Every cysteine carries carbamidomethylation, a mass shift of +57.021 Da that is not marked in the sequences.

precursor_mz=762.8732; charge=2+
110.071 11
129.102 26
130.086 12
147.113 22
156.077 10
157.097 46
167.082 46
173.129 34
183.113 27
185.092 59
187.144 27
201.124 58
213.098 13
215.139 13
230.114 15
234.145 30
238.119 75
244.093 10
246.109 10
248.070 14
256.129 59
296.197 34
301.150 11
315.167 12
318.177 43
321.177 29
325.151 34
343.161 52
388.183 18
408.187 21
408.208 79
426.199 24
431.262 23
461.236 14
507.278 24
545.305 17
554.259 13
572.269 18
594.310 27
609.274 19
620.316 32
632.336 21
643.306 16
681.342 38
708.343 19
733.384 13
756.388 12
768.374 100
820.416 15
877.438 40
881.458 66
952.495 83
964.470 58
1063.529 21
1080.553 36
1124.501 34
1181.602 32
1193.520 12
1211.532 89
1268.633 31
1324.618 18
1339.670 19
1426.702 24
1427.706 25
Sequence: PSASTQALSSSVSSSK via the M+1 peak
ID confidence: good, 90%
Theoretical neutral mass: 1522.7475 Da
Matched intensity: 69%
Cleavages seen: 15 of 15
From protein: DNA damage-binding protein 1 (DDB1, Q16531)
Species: Homo sapiens
Order not shown by the fragments: none
Annotated peaks:
110.071 11 n/a
129.102 26 y1-H2O
130.086 12 y1-NH3
147.113 22 y1
156.077 10 n/a
157.097 46 a2
167.082 46 b2-H2O
173.129 34 int LS-CO
183.113 27 int LS-H2O
185.092 59 b2
187.144 27 n/a
201.124 58 int LS
213.098 13 n/a
215.139 13 n/a
230.114 15 int TQ
234.145 30 y2
238.119 75 b3-H2O
244.093 10 n/a
246.109 10 int SAS
248.070 14 n/a
256.129 59 b3
296.197 34 n/a
301.150 11 int TQA
315.167 12 a4
318.177 43 n/a
321.177 29 y3
325.151 34 b4-H2O
343.161 52 b4
388.183 18 int ASTQ
408.187 21 n/a
408.208 79 y4
426.199 24 b5-H2O
431.262 23 n/a
461.236 14 n/a
507.278 24 y5
545.305 17 n/a
554.259 13 b6-H2O
572.269 18 b6
594.310 27 y6
609.274 19 n/a
620.316 32 n/a
632.336 21 n/a
643.306 16 b7
681.342 38 y7
708.343 19 n/a
733.384 13 n/a
756.388 12 b8
768.374 100 y8
820.416 15 n/a
877.438 40 n/a
881.458 66 y9
952.495 83 y10
964.470 58 n/a
1063.529 21 y11-NH3
1080.553 36 y11
1124.501 34 n/a
1181.602 32 y12
1193.520 12 n/a
1211.532 89 n/a
1268.633 31 y13
1324.618 18 n/a
1339.670 19 y14
1426.702 24 y15
1427.706 25 y15 M+1

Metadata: This sample is of Homo sapiens origin. Sample details: clinical group: histologically normal; time: adult; material: urinary bladder; extract: basic reversed-phase peptide fractionation; method: basic reversed-phase fractionation, LTQ Orbitrap Elite; fraction: 02. Cleavage enzyme: trypsin. Fragmentation = HCD.